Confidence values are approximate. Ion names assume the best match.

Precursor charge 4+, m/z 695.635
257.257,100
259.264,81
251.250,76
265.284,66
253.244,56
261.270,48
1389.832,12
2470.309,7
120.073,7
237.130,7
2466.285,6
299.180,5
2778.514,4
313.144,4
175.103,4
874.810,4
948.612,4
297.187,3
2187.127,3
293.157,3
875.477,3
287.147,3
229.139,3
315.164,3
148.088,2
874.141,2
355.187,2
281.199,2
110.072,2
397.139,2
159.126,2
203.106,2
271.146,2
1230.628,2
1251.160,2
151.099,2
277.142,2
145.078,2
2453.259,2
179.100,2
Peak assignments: y5 (948.612)
Call: (+304.21)-MSSSEEESK(+304.21)IDLLDRK(+304.21)
How sure: 60%
Also possible: -

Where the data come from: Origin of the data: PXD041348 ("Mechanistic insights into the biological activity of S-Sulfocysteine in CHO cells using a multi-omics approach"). Material from Cricetulus griseus was analysed. Experimental condition: run type: fraction series; strain: CHO-K1 GS; material: cells; extract: tryptic peptides, high pH reversed-phase fraction; fraction: fraction 3. The protease used was trypsin. For these measurements the instrument was timsTOF Pro.